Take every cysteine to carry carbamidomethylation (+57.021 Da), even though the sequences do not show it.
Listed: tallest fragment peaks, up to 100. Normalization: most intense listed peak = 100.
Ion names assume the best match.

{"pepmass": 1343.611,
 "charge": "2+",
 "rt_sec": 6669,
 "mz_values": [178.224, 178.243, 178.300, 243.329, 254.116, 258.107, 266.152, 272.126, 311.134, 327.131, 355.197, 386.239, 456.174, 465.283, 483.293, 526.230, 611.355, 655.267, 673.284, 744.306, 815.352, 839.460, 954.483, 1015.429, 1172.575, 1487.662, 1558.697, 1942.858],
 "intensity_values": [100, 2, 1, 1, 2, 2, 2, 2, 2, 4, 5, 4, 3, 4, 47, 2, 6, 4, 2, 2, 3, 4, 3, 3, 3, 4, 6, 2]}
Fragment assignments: [(258.11, "internal QE"), (272.13, "internal AAE"), (327.13, "b3-H2O"), (386.24, "y4"), (456.17, "b4-H2O"), (483.29, "y5"), (611.36, "y7"), (655.27, "b6-H2O"), (673.28, "b6"), (744.31, "b7"), (815.35, "b8"), (839.46, "y9"), (954.48, "y10"), (1015.43, "b10"), (1172.58, "y12"), (1487.66, "y15"), (1558.70, "y16"), (1942.86, "b19-H2O")]
Leading candidate: ESQEQAAAEAIADEASMDIDGAPPAAK [90%]
Molecular formula: C110H176N30O46S
Monoisotopic mass: 2685.2076 Da
Share of listed intensity explained: 46%
Observed mass: 2685.207 Da
Residues whose order the peaks leave open: E1-A6, E9-A10, D13-A15, S16-M17, I19-D20, G21-A22, P24-K27

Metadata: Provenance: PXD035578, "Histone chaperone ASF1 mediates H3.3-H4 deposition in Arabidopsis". Organism: Arabidopsis thaliana. Conditions of this sample: strain: Col-0; method: IP-MS, 140 min gradient, Orbitrap. Proteins were subjected to digestion with trypsin. The technique used to fragment the peptides was HCD.